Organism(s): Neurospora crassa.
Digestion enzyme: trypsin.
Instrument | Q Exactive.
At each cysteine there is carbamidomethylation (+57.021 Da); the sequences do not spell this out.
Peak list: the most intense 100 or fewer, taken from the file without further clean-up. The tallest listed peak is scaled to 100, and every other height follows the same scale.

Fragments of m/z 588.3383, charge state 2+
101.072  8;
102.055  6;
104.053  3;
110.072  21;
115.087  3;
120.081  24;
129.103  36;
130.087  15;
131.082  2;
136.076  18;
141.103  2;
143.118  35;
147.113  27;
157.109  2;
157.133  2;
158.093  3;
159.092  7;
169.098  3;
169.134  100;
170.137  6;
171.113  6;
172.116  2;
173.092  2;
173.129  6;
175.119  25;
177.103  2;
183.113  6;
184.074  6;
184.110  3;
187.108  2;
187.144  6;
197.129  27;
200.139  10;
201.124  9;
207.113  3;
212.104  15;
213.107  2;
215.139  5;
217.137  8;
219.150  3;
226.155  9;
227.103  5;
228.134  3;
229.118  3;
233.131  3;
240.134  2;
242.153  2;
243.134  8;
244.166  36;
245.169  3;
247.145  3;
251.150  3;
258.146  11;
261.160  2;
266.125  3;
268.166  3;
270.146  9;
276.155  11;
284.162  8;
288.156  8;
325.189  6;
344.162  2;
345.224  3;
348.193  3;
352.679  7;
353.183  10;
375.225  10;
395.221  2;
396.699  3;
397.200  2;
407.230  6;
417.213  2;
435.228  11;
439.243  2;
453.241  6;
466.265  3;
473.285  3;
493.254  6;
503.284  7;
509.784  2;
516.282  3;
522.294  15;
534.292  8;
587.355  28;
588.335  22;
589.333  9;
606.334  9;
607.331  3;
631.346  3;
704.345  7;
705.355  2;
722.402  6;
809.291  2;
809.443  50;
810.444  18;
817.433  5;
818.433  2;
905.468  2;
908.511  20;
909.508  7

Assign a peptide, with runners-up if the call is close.
GLPVSSIFVEK
Assignment confidence: 0.99

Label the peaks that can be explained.
102.06 → immonium E
120.08 → immonium F
129.10 → y1-H2O
130.09 → y1-NH3
143.12 → a2
147.11 → y1
171.11 → b2
258.15 → y2-H2O
268.17 → b3
270.15 → int. SSI-H2O
276.16 → y2
284.16 → int. PVS
288.16 → int. SSI
348.19 → int. SIF
375.23 → y3
435.23 → int. SSIF
503.28 → y9++
522.29 → y4
588.34 → parent++
631.35 → int. PVSSIF
722.40 → y6
809.44 → y7
810.44 → y7 isotope
908.51 → y8
909.51 → y8 isotope